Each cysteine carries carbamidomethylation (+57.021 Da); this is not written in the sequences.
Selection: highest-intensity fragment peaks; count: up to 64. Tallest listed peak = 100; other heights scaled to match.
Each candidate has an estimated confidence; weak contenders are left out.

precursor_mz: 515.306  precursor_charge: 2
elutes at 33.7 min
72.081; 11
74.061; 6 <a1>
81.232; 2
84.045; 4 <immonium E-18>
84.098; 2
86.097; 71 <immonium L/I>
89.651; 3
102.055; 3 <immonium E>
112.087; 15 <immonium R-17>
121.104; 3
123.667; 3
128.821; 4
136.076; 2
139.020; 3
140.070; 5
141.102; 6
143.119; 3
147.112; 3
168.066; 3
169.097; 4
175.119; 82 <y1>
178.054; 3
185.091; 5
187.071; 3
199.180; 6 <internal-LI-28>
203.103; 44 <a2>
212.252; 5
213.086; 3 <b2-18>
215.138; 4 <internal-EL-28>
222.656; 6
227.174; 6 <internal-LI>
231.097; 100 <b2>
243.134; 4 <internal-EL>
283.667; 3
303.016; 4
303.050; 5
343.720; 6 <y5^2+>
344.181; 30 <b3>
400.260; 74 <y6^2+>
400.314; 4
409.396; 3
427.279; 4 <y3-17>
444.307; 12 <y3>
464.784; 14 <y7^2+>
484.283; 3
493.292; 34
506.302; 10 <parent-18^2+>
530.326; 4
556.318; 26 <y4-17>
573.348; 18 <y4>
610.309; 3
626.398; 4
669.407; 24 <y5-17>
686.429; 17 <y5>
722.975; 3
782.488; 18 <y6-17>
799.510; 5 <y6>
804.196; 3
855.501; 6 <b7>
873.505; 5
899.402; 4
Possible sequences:
1) TELIERLR (confidence 98%)
Theoretical neutral mass: 1028.5978 Da; Intensity explained: 79%; Backbone bonds with an ion: 6 of 7; Neutral mass: 1028.597 Da

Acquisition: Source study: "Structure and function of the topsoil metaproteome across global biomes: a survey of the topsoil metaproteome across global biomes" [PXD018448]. Soil proteins extracted by boiling in SDS buffer, run into SDS-PAGE as one gel slice per sample, in-gel reduction, alkylation and trypsin digestion, desalting; LC-MS/MS on a Q Exactive. The sample: organism: soil microbial community; material: topsoil (0-10 cm, composite); extract: SDS boiling extraction, in-gel tryptic digest. Peptides were produced with trypsin as the protease. The measurements used Q Exactive as the mass spectrometer and HCD for fragmentation.